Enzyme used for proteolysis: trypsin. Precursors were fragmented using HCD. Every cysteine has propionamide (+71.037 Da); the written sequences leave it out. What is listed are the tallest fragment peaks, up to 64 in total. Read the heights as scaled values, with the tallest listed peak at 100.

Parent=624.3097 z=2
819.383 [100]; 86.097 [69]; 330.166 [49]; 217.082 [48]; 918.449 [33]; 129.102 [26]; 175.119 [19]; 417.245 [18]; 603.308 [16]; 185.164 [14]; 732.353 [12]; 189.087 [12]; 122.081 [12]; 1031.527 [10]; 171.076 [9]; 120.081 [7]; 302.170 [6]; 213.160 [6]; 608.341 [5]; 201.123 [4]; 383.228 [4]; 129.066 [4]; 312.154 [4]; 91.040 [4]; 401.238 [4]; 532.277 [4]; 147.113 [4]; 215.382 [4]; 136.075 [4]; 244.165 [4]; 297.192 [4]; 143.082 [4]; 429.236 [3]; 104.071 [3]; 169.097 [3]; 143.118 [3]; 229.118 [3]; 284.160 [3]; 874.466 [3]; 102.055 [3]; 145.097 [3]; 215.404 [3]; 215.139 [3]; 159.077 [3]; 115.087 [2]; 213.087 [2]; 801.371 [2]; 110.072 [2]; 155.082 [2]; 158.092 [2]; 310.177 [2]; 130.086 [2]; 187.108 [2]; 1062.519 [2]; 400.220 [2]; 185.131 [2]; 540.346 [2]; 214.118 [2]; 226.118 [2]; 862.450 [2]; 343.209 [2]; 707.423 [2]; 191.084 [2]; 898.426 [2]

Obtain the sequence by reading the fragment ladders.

The precursor m/z of 624.3097 at charge 2+ translates to a neutral mass of 1246.605 Da.

Beginning at water plus a proton (19.018), read the y ions from the C-terminus:
y1 175.119: +156.101 = R
y3 417.245: +242.126 = a gap consistent with E + L/I, or K + N
y4 532.277: +115.032 = D
y5 603.308: +71.031 = A
y6 732.353: +129.045 = E
y7 819.383: +87.030 = S
y8 918.449: +99.066 = V
y9 1031.527: +113.078 = L/I
Going from the last y ion to the whole peptide (MH+): 216.09 = a gap consistent with D + T, or E + S

Start at 1.007 (a proton) and follow the b series from the N-terminus:
b2 217.082: +216.075 = a gap consistent with D + T, or E + S
b3 330.166: +113.084 = L/I
b4 429.236: +99.070 = V

Together the steps give [216.075 Da]LVSEAD[242.126 Da]R, with each open stretch written as its mass. I and L are not distinguished.

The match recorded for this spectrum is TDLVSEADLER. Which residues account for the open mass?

216.075 Da is TD, whose residues add up to 216.075.
242.126 Da is LE, whose residues add up to 242.127.
The peptide's calculated mass is 1246.604 Da.

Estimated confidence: secure
Annotated peaks:
819.383 y7
86.097 imm. L/I
330.166 b3
217.082 b2
918.449 y8
175.119 y1
417.245 y3
603.308 y5
185.164 int. LV-CO
732.353 y6
189.087 a2
1031.527 y9
302.170 a3
213.160 int. LV
201.123 int. DL-CO
312.154 b3-H2O
401.238 a4
532.277 y4
429.236 b4
169.097 int. VS-H2O
229.118 int. DL
102.055 imm. E
801.371 y7-H2O
158.092 y1-NH3
187.108 int. VS
400.220 y3-NH3